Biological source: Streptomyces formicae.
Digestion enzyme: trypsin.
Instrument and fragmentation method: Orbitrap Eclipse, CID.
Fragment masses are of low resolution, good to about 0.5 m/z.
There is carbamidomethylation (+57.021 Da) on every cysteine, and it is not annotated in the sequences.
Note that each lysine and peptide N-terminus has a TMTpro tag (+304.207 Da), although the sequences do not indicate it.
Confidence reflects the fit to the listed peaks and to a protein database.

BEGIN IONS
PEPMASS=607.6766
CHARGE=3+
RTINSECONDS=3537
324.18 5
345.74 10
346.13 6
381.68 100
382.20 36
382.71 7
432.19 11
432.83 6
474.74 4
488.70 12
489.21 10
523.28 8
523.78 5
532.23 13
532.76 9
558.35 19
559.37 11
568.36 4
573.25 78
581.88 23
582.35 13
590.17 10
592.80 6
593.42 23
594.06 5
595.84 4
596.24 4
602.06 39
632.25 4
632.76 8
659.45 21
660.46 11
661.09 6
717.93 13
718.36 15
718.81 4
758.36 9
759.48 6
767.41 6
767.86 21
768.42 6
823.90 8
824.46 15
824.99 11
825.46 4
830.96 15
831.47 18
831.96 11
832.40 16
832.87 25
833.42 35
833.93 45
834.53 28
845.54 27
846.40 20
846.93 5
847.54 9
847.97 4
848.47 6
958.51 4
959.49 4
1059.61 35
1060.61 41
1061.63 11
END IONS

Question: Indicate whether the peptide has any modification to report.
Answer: No, none to report.

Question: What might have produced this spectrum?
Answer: RGEDTISVTGNVLR
Probability: 99%

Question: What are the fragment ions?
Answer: 558.35 y5, 659.45 y6 +T, 845.54 y8 +SV, 1059.61 y10 +TI, 324.18 b3++ +RGE, 381.68 b4++ +D, 432.19 b5++ +T, 532.23 b7++ +IS, 581.88 b8++ +V, 632.76 b9++ +T, 661.09 b10++ +G, 718.36 b11++ +N, 767.86 b12++ +V, 823.90 b13++ +L, 758.36 y7 or b12-H2O++, 602.06 parent-H2O+++, 660.46 y6 isotope

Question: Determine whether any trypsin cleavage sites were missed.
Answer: 1 missed: after R1.

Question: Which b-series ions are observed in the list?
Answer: b3, b4, b5, b7, b8, b9, b10, b11, b12 and b13.

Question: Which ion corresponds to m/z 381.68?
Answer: At m/z 381.68 the ion is b4++, which denotes the first 4 residues (RGED), charge 2+.